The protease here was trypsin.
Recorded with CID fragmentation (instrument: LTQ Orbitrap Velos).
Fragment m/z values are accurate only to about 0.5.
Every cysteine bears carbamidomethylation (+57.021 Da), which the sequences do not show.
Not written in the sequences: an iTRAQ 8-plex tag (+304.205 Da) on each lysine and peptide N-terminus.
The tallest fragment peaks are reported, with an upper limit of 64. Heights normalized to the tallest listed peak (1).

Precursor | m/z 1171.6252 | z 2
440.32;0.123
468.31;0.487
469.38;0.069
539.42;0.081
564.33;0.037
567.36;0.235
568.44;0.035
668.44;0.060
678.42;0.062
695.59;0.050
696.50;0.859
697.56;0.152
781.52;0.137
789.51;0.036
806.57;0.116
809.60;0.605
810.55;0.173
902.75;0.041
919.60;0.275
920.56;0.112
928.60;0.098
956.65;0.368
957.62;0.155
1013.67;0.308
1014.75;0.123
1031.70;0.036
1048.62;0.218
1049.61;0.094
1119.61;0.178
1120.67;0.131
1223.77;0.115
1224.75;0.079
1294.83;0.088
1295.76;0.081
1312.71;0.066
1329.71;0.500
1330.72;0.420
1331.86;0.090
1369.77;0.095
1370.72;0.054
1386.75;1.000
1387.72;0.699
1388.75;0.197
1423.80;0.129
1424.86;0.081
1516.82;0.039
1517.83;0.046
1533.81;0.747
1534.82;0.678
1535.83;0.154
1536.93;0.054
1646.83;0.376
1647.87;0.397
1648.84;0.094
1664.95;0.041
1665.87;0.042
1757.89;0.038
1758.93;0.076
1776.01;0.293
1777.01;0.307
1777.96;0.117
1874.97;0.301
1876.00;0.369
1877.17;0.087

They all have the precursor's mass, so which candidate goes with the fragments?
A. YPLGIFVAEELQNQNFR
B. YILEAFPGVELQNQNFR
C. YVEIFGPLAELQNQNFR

C, that is, YVEIFGPLAELQNQNFR. Tally of matched b and y ions: 12 for A, 12 for B and 23 for C.

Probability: 99%
Labelled peaks: 564.33 y4 | 806.57 y6 | 919.60 y7 | 1048.62 y8 | 1119.61 y9 | 1329.71 y11 | 1386.75 y12 | 1533.81 y13 | 1646.83 y14 | 1776.01 y15 | 1874.97 y16 | 468.31 b1 | 567.36 b2 | 696.50 b3 | 809.60 b4 | 956.65 b5 | 1013.67 b6 | 1223.77 b8 | 1294.83 b9 | 1423.80 b10 | 1536.93 b11 | 1664.95 b12 | 789.51 y6-NH3 | 1312.71 y11-NH3 | 1369.77 y12-NH3 | 1516.82 y13-NH3 | 1757.89 y15-H2O | 1758.93 y15-NH3 | 440.32 a1 | 539.42 a2 | 668.44 a3 | 781.52 a4 | 928.60 a5 | 469.38 b1 iso1 | 568.44 b2 iso1 | 697.56 b3 iso1 | 810.55 b4 iso1 | 920.56 y7 iso1 | 957.62 b5 iso1 | 1014.75 b6 iso1 | 1049.61 y8 iso1 | 1120.67 y9 iso1 | 1224.75 b8 iso1 | 1295.76 b9 iso1 | 1330.72 y11 iso1 | 1370.72 y12-NH3 iso1 | 1387.72 y12 iso1 | 1424.86 b10 iso1 | 1534.82 y13 iso1 | 1647.87 y14 iso1 | 1665.87 b12 iso1 | 1777.01 y15 iso1 | 1876.00 y16 iso1